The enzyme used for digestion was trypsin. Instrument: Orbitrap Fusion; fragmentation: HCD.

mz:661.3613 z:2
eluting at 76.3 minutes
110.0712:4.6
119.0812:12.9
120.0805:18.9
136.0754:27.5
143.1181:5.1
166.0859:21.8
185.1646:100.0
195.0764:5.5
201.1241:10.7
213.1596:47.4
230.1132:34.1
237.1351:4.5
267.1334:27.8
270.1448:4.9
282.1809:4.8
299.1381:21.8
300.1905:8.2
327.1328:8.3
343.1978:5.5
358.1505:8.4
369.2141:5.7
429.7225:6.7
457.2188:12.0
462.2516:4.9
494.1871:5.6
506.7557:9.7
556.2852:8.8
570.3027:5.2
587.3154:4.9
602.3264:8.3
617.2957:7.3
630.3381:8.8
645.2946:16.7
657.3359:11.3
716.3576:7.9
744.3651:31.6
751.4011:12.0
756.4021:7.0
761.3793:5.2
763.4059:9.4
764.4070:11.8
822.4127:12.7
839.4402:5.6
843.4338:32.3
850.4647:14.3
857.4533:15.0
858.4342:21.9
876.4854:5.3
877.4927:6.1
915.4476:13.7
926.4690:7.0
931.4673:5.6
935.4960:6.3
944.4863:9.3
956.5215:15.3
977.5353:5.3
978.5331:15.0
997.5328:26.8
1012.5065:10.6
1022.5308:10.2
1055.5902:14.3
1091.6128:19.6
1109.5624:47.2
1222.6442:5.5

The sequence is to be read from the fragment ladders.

The precursor ion (m/z 661.3613, charge 2+) has a neutral mass of 1320.708 Da.

The y ladder begins at 19.018 (water plus a proton) and is read from the C-terminus:
y1 166.0859: +147.0681 = F
y2 267.1334: +101.0475 = T
y(n) 602.3264: +335.1930 = a stretch of undetermined residues
y(n) 822.4127: +220.0863 = perhaps G + Y (order unknown)
y(n) 935.4960: +113.0833 = L/I
y(n) 1022.5308: +87.0348 = S
y(n) 1109.5624: +87.0316 = S
y(n) 1222.6442: +113.0818 = L/I
Delta mass, final y ion to intact peptide (MH+): 99.07 = V

For the b series, read from the N-terminus and start from a proton (1.007):
b2 213.1596: +212.1523 = perhaps L/I + V (order unknown)
b3 300.1905: +87.0309 = S
b(n) 857.4533: +557.2628 = a stretch of undetermined residues
b(n) 956.5215: +99.0682 = V
b(n) 1055.5902: +99.0687 = V
Spacing between the final b ion and MH+ minus water: 248.11 = perhaps F + T (order unknown)

Between the cleavages of b 857.4533 and y 602.3264, by the precursor mass: 137.06 = H

Reading, N- to C-terminus: VLSSL[gap 220.0863]HVVTF (unresolved stretches are given as masses). Any L could be I.

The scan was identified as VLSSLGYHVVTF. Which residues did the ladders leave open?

220.0863: GY, 220.085 by calculation
Whole peptide: calculated 1320.708 Da, measured 1320.708.

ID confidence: 0.99
Peak identities: y1 = 166.09 | y2 = 267.13 | y5 = 602.33 | y7 = 822.41 | y8 = 935.50 | y9 = 1022.53 | y10 = 1109.56 | y11 = 1222.64 | b2 = 213.16 | b3 = 300.19 | b8 = 857.45 | b9 = 956.52 | b10 = 1055.59 | b3-H2O = 282.18 | b4-H2O = 369.21 | b8-H2O = 839.44 | a2 = 185.16 | int(LS) = 201.12 | int(HV) = 237.14 | int(GYH) = 358.15 | int(GYHV) = 457.22 | imm. H = 110.07 | imm. F = 120.08 | imm. Y = 136.08